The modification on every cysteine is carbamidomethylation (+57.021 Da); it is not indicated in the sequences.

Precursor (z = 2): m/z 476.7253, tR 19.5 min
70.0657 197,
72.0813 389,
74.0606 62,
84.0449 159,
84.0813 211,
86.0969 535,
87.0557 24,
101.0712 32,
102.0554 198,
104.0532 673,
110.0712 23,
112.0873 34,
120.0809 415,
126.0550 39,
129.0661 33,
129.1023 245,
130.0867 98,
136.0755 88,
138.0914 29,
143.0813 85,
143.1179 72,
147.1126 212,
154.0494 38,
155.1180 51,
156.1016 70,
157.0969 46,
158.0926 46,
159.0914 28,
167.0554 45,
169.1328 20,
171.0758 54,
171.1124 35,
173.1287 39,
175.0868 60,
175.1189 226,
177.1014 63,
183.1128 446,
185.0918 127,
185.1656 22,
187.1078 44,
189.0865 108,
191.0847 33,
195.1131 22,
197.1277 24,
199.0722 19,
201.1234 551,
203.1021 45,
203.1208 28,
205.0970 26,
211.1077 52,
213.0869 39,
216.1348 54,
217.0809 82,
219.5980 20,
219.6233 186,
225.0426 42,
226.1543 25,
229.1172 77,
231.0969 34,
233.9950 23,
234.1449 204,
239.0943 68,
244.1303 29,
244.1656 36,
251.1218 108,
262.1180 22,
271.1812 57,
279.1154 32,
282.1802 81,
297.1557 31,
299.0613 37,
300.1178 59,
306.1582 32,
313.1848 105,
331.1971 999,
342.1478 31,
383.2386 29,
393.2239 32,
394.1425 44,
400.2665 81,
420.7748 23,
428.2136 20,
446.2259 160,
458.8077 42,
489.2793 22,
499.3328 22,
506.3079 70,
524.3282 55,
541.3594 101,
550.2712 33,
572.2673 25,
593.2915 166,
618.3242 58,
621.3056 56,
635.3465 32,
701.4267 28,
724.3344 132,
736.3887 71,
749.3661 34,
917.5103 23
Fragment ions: y_1 +K at 147.1126 | y_2 +S at 234.1449 | y_3 +P at 331.1971 | y_4 +D at 446.2259 | y_5 +F at 593.2915 | y_6 +M at 724.3344 | b_2 +EV at 229.1172 | y_1-H2O at 129.1023 | y_1-NH3 at 130.0867 | y_2-H2O at 216.1348 | y_3-H2O at 313.1848 | y_4-H2O at 428.2136 | b_2-H2O at 211.1077 | b_3-H2O at 342.1478 | a_1 at 102.0554 | a_2 at 201.1234 | internal-PS-CO at 157.0969 | internal-PS at 185.0918 | internal-DP at 213.0869 | internal-MF-CO at 251.1218 | internal-MF at 279.1154 | internal-DPS at 300.1178 | internal-MFD at 394.1425 | immonium P at 70.0657 | immonium V at 72.0813 | immonium E-H2O at 84.0449 | immonium K-NH3 at 84.0813 | immonium M at 104.0532 | immonium F at 120.0809
Peptide candidates: {"EVMFDPSK": "confident"}
Molecular formula: C42H65N9O14S; Theoretical neutral mass: 951.4372 Da; Precursor error: -1.2 ppm; Explained intensity: 57%; Backbone bonds with an ion: 6 of 7; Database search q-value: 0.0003; From protein: Cell division control protein 53 (CDC53, Q12018); Measured neutral mass: 951.436 Da

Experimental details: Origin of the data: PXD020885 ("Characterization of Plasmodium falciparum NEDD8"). Species: Saccharomyces cerevisiae. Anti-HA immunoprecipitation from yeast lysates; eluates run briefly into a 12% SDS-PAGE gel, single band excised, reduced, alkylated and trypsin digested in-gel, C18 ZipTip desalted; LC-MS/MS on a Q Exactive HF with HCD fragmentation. Proteolysis: trypsin. Instrument and fragmentation method: Q Exactive HF, HCD.